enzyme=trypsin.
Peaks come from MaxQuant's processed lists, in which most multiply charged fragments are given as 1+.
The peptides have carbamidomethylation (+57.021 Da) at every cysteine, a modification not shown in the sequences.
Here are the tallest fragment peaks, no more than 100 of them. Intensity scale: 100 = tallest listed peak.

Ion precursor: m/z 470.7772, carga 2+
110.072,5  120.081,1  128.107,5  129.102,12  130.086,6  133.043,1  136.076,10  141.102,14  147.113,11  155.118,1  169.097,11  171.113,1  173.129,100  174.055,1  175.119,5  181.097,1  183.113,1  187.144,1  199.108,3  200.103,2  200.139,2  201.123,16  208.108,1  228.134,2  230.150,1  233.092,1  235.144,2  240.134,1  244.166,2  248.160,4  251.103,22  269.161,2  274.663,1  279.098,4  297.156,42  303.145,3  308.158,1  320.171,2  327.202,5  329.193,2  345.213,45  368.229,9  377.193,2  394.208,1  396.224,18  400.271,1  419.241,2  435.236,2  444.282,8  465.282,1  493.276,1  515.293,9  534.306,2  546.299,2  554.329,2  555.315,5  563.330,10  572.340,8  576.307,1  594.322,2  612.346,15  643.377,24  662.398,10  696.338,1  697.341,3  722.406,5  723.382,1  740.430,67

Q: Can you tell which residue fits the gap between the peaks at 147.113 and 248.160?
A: With a residue mass of 101.048, threonine (T) matches the gap of 101.047.

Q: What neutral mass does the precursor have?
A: The neutral mass is 939.540 Da, from (m/z − 1.00728) × 2.

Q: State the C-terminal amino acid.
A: It is lysine (K).

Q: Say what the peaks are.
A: a2+ = 173.129; y7+ = 740.430; y3+ = 345.213; internal PAQ = 297.156; y6+ = 643.377; internal VPAQ = 396.224; b2+ = 201.123; internal PA-CO = 141.102; y1-H2O+ = 129.102; y1+ = 147.113; internal PA = 169.097; y5+ = 572.340; y4+ = 444.282; y1-NH3+ = 130.086; y5-NH3+ = 555.315; y3-H2O+ = 327.202; y2+ = 248.160; internal PT = 199.108; internal QV-CO = 200.139; y5-H2O+ = 554.329; internal PAQVPT = 594.322; internal AQ = 200.103; internal QV = 228.134; y2-H2O+ = 230.150; internal PAQVP = 493.276; internal PT-CO = 171.113; internal PT-H2O = 181.097; b2-H2O+ = 183.113

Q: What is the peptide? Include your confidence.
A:
#1 TVPAQVPTK	0.99

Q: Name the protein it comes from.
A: Importin-7 isoform X1 (LOC118279335, A0A9R0DII1, Spodoptera frugiperda), residues 1055 to 1063 (not unique: other genes encoding it, 2).

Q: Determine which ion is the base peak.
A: Assignment for m/z 173.129: a2+, i.e. the first 2 residues (TV), charge 1+, minus CO.

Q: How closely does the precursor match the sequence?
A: Error +1.0 ppm vs. calculated m/z 470.7767.

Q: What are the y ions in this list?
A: y1, y2, y3, y4, y5, y6 and y7.